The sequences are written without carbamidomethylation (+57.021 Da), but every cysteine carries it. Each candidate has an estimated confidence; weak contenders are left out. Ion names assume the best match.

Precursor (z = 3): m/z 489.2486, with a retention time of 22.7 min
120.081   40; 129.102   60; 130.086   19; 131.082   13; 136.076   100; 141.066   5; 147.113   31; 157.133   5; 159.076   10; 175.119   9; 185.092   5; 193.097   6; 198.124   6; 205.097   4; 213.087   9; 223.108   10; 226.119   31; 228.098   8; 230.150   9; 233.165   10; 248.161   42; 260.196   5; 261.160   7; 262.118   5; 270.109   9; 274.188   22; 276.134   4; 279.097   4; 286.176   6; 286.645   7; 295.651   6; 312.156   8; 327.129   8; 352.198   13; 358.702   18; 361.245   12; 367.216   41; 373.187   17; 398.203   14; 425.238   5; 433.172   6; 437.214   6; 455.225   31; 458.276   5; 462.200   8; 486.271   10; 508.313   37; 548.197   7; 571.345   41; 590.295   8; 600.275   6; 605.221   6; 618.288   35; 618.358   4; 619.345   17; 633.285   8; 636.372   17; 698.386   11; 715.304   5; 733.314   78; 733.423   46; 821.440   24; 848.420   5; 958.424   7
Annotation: 147.113: y1 | 248.161: y2 | 361.245: y3 | 508.313: y4 | 636.372: y5 | 733.423: y6 | 367.216: y6^2 | 398.203: b4 | 455.225: b5 | 618.288: b6 | 733.314: b7 | 958.424: b9 | 129.102: y1-H2O | 130.086: y1-NH3 | 230.150: y2-H2O | 618.358: y5-H2O | 619.345: y5-NH3 | 358.702: y6-NH3^2 | 437.214: b5-H2O | 600.275: b6-H2O | 715.304: b7-H2O | 590.295: a6 | 185.092: internal-PD-CO | 198.124: internal-PQ-CO | 213.087: internal-PD | 226.119: internal-PQ | 233.165: internal-FI-CO | 261.160: internal-FI | 270.109: internal-GPD | 276.134: internal-QF | 279.097: internal-YD | 327.129: internal-GPDG | 373.187: internal-PQF | 433.172: internal-PDGY | 486.271: internal-PQFI | 548.197: internal-PDGYD | 120.081: Imm-F | 136.076: Imm-Y
Likeliest peptide: KGPDGYDPQFITK
Confidence: firm
PTMs: none; Chemical formula: C67H100N16O21; Share of listed intensity explained: 76%; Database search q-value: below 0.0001; Organism: Homo sapiens; Precursor neutral mass: 1464.724 Da; Order not shown by the fragments: K1-D4

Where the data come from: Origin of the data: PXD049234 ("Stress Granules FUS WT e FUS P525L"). The sample was prepared from Homo sapiens. Conditions of this sample: material: stress granule immunoprecipitate; genotype: FUS P525L; treatment: anti-GFP pull-down (GFP-G3BP1); stress: sodium arsenite 0.5 mM. Proteins were digested with trypsin. Precursors were fragmented using HCD; instrument: Orbitrap Exploris 480.